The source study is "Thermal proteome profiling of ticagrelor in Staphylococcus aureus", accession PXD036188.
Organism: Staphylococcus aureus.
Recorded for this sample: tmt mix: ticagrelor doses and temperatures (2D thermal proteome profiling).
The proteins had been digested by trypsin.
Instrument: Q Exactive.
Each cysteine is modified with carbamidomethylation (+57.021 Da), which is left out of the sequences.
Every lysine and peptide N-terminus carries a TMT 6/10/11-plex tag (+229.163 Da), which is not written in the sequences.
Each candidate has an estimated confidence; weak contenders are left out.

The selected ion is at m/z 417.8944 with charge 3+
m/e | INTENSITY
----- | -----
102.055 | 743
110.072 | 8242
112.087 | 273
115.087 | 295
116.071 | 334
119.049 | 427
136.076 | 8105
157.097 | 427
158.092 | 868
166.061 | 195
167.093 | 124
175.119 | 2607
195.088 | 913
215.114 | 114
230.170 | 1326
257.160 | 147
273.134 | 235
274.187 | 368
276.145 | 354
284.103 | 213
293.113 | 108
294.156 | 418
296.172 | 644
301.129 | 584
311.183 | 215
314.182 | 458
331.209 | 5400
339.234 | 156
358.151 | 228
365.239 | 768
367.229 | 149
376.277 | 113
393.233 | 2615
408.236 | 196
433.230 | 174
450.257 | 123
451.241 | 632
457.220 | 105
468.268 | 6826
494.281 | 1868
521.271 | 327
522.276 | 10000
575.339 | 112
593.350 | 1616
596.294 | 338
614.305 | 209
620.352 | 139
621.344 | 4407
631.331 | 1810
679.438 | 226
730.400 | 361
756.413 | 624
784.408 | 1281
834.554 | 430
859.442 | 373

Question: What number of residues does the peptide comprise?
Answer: It contains 8 residues.

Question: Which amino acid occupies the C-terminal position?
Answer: Arginine (R)

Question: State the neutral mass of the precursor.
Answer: 1250.661 Da, obtained as 3 × (m/z − 1.00728).

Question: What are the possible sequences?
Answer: {"YEVYHGVR": 0.99}

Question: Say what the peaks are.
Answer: 102.055 imm. E, 110.072 imm. H, 112.087 imm. R-NH3, 136.076 imm. Y, 157.097 int. GV, 158.092 y1-NH3, 167.093 int. HG-CO, 175.119 y1, 195.088 int. HG, 230.170 tag ion, 257.160 y2-NH3, 273.134 int. YH-CO, 274.187 y2, 294.156 int. HGV, 301.129 int. YH, 314.182 y3-NH3, 331.209 y3, 358.151 int. YHG, 365.239 a1, 393.233 b1, 450.257 y4-H2O, 451.241 y4-NH3, 457.220 int. VYHG, 468.268 y4, 494.281 a2, 522.276 b2, 593.350 a3, 614.305 y5-NH3, 621.344 b3, 631.331 y5, 730.400 y6, 756.413 a4, 784.408 b4, 859.442 y7

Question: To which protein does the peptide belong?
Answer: Chaperone protein ClpB (clpB, Q99VB5), residues 356 to 363.

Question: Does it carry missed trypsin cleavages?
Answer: No.

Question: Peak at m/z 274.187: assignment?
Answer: m/z 274.187 = y2; the last 2 residues (VR), charge 1+.

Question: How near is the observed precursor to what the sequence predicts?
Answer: m/z (calc) = 417.8943; error = +0.2 ppm.